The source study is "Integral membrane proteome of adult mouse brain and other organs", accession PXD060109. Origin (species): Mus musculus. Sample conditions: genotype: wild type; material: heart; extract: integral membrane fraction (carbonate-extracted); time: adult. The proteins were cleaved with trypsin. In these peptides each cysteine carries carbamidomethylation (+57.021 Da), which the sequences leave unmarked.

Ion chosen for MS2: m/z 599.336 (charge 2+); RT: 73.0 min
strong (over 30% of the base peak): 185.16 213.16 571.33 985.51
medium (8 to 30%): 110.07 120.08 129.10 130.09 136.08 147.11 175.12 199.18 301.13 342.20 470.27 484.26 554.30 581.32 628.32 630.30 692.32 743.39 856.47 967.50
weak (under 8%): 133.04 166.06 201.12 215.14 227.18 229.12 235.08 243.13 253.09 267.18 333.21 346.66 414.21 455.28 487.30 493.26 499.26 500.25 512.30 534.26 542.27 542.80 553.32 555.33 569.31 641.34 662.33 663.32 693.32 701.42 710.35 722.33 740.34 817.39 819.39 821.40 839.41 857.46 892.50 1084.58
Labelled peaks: Imm-H = 110.07, y1-H2O = 129.10, y1-NH3 = 130.09, Imm-C(cam) = 133.04, y1 = 147.11, a2 = 185.16, internal LL-CO = 199.18, internal VE-CO = 201.12, b2 = 213.16, internal EL-CO = 215.14, internal LL = 227.18, internal VE = 229.12, internal EL = 243.13, y3 = 333.21, b3 = 342.20, y4 = 470.27, y8-H2O²⁺ = 484.26, y8²⁺ = 493.26, y9²⁺ = 542.80, y5 = 630.30, y6 = 743.39, y7 = 856.47, y8-H2O = 967.50, y8 = 985.51, y9 = 1084.58
First choice: LVELLCHSVK
How sure: 99%
Modified residues: only the fixed ones
Calculated mass: 1196.6587 Da
Matched intensity: 55%
Source protein: Podocalyxin (Podxl, Q9R0M4)
Location: 321-330
Precursor neutral mass: 1196.657 Da